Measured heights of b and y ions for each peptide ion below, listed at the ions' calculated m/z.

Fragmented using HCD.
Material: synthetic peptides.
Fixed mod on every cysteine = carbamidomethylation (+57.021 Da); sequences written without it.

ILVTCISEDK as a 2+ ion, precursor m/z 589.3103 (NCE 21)
147.113 1 y1
227.175 81 b2
262.140 4 y2
326.244 19 b3
391.182 3 y3
427.292 5 b4
476.226 19 y8²⁺
478.214 9 y4
532.768 6 y9²⁺
587.322 3 b5
591.298 5 y5
700.406 4 b6
751.329 13 y6
852.377 52 y7
916.481 1 b8
951.445 100 y8
1031.508 1 b9
1064.529 11 y9

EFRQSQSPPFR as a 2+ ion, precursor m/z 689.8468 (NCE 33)
175.119 29 y1
277.118 2 b2
322.187 1 y2
419.240 5 y3
432.204 1 b7²⁺
433.219 9 b3
480.730 3 b8²⁺
516.293 29 y4
529.257 1 b9²⁺
551.791 5 y9²⁺
561.278 2 b4
603.325 14 y5
625.325 100 y10²⁺
648.310 2 b5
731.383 6 y6
776.369 5 b6
818.416 14 y7
863.401 19 b7
946.474 14 y8
1204.575 7 b10

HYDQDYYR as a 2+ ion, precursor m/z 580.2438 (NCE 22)
175.119 10 y1
301.130 77 b2
338.182 3 y2
416.156 15 b3
501.246 39 y3
511.714 6 y7²⁺
544.215 5 b4
616.273 7 y4
659.242 37 b5
744.331 21 y5
822.305 5 b6
859.358 100 y6
985.369 7 b7
1022.421 83 y7

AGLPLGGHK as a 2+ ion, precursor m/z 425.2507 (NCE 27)
129.066 3 b2
147.113 3 y1
242.150 12 b3
284.172 3 y2
304.679 100 y6²⁺
339.203 2 b4
341.193 2 y3
361.221 10 y7²⁺
389.732 3 y8²⁺
398.215 16 y4
511.299 10 y5
608.352 84 y6
721.436 2 y7
778.457 2 y8

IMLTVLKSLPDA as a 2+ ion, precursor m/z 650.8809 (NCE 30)
205.082 3 y2
245.132 100 b2
302.135 93 y3
358.216 15 b3
415.219 6 y4
421.753 1 y8²⁺
459.264 9 b4
502.251 2 y5
558.332 11 b5
630.346 25 y6
671.416 3 b6
743.430 39 y7
799.511 2 b7
842.498 21 y8
886.543 11 b8
943.546 31 y9
999.627 5 b9
1056.630 26 y10
1187.670 4 y11

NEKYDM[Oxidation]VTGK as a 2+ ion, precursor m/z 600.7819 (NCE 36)
147.113 31 y1
204.134 86 y2
244.093 36 b2
305.182 100 y3
372.188 3 b3
404.250 21 y4
479.239 36 y8²⁺
535.251 21 b4
543.760 10 y9²⁺
551.286 27 y5
650.278 13 b5
666.313 41 y6
797.313 12 b6
829.376 94 y7
896.382 5 b7
957.471 43 y8

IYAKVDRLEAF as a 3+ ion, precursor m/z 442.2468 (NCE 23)
166.086 22 y1
237.123 4 y2
277.155 7 b2
489.274 6 y8²⁺
524.793 44 y9²⁺
544.809 11 b9²⁺
580.327 41 b10²⁺
606.325 100 y10²⁺
635.351 2 y5
750.378 4 y6
849.446 8 y7
977.541 1 y8

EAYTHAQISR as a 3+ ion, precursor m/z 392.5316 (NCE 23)
175.119 1 y1
201.087 1 b2
262.151 10 y2
287.669 1 y5²⁺
356.198 34 y6²⁺
375.235 16 y3
406.722 100 y7²⁺
488.254 79 y8²⁺
503.294 5 y4
523.773 11 y9²⁺
574.331 14 y5
711.390 2 y6

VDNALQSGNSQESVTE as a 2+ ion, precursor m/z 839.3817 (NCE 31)
148.060 20 y1
215.103 3 b2
249.108 100 y2
329.146 12 b3
348.177 3 y3
400.183 24 b4
435.209 2 y4
513.267 16 b5
564.251 2 y5
641.325 15 b6
692.310 2 y6
728.357 4 b7
785.379 2 b8
899.422 6 b9
950.406 1 y9
986.454 3 b10
1037.438 2 y10
1114.512 3 b11
1165.497 2 y11
1243.555 3 b12
1330.587 2 b13

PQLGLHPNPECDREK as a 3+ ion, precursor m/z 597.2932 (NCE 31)
147.113 30 y1
226.119 86 b2
276.155 5 y2
323.687 14 b6²⁺
339.203 12 b3
396.224 10 b4
429.235 35 b8²⁺
432.257 11 y3
467.208 31 y7²⁺
509.308 12 b5
524.230 12 y8²⁺
572.756 77 y9²⁺
641.286 22 y10²⁺
646.367 49 b6
707.314 16 y5
726.338 46 y12²⁺
782.880 100 y13²⁺
836.357 4 y6
846.910 27 y14²⁺
857.463 6 b8
933.409 88 y7
1047.452 20 y8
1144.505 48 y9

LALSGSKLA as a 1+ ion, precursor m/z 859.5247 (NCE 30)
185.128 16 b2
203.139 2 y2
298.213 12 b3
331.234 33 y3
385.245 12 b4
418.266 14 y4
442.266 11 b5
475.287 20 y5
529.298 21 b6
562.320 30 y6
657.393 59 b7
675.404 20 y7
746.441 7 y8
770.477 100 b8

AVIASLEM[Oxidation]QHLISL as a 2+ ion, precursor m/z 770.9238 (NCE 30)
110.071 3 H immonium
132.102 24 y1
171.113 86 b2
219.134 48 y2
284.197 100 b3
332.218 4 y3
355.234 33 b4
442.266 14 b5
548.776 6 b10²⁺
555.350 5 b6
582.361 15 y5
605.318 10 b11²⁺
684.393 27 b7
705.376 7 b13²⁺
710.420 4 y6
986.498 30 y8
1096.546 5 b10
1099.582 20 y9
1186.614 42 y10
1209.630 15 b11
1257.651 40 y11
1322.714 12 b12
1370.735 9 y12

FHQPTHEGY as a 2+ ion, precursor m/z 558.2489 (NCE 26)
182.081 6 y1
239.103 4 y2
285.135 100 b2
368.145 5 y3
374.680 6 b6²⁺
413.193 54 b3
439.201 36 b7²⁺
467.712 27 b8²⁺
484.715 48 y8²⁺
505.204 9 y4
606.252 4 y5
611.294 3 b5
703.305 74 y6
748.353 11 b6
831.363 36 y7
877.395 2 b7

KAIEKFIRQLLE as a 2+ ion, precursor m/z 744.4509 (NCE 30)
148.060 15 y1
200.139 10 b2
261.145 9 y2
313.223 19 b3
386.240 2 y6²⁺
442.266 17 b4
493.811 2 b8²⁺
502.287 2 y4
523.821 6 y8²⁺
557.840 13 b9²⁺
570.361 16 b5
588.343 3 y9²⁺
614.382 62 b10²⁺
644.885 21 y10²⁺
658.388 21 y5
670.924 100 b11²⁺
680.403 29 y11²⁺
717.429 6 b6
771.472 20 y6
830.513 7 b7
918.541 45 y7
986.615 6 b8
1046.636 31 y8
1175.678 28 y9
1227.757 4 b10
1288.762 11 y10
1359.799 8 y11